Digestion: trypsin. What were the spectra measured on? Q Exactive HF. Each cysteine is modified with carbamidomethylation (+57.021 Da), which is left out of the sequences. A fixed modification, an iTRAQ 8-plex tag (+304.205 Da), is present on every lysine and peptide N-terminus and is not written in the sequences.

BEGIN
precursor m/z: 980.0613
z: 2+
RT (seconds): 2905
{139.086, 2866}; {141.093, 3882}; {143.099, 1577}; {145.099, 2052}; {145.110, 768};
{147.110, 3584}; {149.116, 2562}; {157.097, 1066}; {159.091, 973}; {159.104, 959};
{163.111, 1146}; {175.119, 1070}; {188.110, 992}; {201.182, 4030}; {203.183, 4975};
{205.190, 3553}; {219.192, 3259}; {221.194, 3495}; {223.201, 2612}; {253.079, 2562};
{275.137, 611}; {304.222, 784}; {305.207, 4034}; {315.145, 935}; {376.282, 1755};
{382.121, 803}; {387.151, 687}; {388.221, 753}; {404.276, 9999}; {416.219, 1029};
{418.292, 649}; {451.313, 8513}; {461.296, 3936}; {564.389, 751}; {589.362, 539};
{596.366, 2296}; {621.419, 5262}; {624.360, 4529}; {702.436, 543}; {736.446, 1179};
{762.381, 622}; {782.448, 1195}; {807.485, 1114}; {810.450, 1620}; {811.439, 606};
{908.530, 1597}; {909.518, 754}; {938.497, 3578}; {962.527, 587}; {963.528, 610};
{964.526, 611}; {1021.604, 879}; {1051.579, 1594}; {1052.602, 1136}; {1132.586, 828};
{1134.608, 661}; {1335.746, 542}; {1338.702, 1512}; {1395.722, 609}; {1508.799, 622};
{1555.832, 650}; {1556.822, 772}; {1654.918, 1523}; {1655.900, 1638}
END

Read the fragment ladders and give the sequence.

The 2+ precursor at m/z 980.0613 corresponds to a neutral mass of 1958.108 Da.

y ladder from the C-terminus, baseline water + proton = 19.018:
y1 451.313: +432.295 = K(+304.21)
y2 564.389: +113.076 = L/I
y3 621.419: +57.030 = G
y4 736.446: +115.027 = D
y5 807.485: +71.039 = A
y6 908.530: +101.045 = T
y7 1021.604: +113.074 = L/I
y9 1335.746: +314.142 = possibly Q + W
y11 1555.832: +220.086 = possibly G + Y
Beyond the last y ion, up to the whole peptide (MH+): 403.28 = V with the terminal +304.21

b fragments, read from the N-terminus, starting with one proton (1.007):
b1 404.276: +403.269 = V with the terminal +304.21
b2 461.296: +57.020 = G
b3 624.360: +163.064 = Y
b4 810.450: +186.090 = W
b5 938.497: +128.047 = Q
b6 1051.579: +113.082 = L/I
b 1338.702: +287.123 = possibly M + R, or T + W
b 1395.722: +57.020 = G
b 1508.799: +113.077 = L/I
The last b ion falls 432.31 short of MH+ minus water, which corresponds to K(+304.21)

For the matched peptide, VGYWQLTADGIK, the calculated mass is 1958.109 Da. These steps cannot tell L from I.

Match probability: 99%
Peaks accounted for:
404.276 → b1
451.313 → y1
621.419 → y3
624.360 → b3
461.296 → b2
938.497 → b5
596.366 → a3
376.282 → a1
810.450 → b4
908.530 → y6
1051.579 → b6
1338.702 → b9
782.448 → a4
736.446 → y4
807.485 → y5
159.091 → Imm-W
315.145 → internal-WQ
1021.604 → y7
1556.822 → y11 M+1
564.389 → y2
1134.608 → b7-H2O
1555.832 → y11
1508.799 → b11
1395.722 → b10
1335.746 → y9